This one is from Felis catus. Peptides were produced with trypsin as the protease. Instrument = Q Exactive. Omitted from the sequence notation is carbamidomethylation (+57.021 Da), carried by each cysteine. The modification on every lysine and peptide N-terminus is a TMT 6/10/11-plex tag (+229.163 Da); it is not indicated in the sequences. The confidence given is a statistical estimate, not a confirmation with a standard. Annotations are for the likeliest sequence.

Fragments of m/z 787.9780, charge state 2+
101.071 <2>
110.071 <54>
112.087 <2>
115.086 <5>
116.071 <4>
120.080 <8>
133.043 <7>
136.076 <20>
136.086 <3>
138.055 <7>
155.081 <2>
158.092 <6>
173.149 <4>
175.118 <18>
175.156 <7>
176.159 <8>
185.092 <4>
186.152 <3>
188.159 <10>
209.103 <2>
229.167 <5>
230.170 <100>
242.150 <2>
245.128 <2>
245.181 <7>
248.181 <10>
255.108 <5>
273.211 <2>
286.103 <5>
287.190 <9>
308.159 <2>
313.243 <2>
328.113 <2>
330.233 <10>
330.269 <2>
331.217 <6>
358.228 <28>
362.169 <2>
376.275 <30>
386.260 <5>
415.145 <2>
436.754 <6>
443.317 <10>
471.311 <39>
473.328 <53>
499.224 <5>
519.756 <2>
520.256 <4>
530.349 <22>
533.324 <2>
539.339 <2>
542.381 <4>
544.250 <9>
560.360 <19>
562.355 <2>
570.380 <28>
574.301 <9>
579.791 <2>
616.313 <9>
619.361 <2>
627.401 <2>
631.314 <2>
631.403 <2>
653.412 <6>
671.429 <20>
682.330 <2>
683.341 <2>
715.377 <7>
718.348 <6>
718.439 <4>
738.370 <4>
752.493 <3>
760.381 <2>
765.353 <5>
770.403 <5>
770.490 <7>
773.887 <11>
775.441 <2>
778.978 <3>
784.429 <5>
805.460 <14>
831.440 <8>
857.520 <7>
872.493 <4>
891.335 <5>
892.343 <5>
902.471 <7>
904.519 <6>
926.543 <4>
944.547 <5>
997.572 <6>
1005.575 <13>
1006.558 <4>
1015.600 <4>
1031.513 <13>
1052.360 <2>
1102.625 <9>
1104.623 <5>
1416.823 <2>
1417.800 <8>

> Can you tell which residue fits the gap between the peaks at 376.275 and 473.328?
They sit 97.053 apart, and that matches proline (P) (residue mass 97.053).

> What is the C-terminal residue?
Lysine, i.e. K.

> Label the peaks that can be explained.
376.28 is y(1) +K, 473.33 is y(2) +P, 560.36 is y(3) +S, 631.40 is y(4) +A, 805.46 is y(6) +SS, 904.52 is y(7) +V, 1005.58 is y(8) +T, 287.19 is b(1) +G, 358.23 is b(2) +A, 471.31 is b(3) +L, 570.38 is b(4) +V, 671.43 is b(5) +T, 770.49 is b(6) +V, 857.52 is b(7) +S, 944.55 is b(8) +S, 1015.60 is b(9) +A, 1102.63 is b(10) +S, 653.41 is b(5)-H2O, 752.49 is b(6)-H2O, 926.54 is b(8)-H2O, 997.57 is b(9)-H2O, 330.23 is a(2), 443.32 is a(3), 542.38 is a(4), 778.98 is precursor-H2O++, 230.17 is intact tag

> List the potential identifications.
GALVTVSSASPK, probability 99%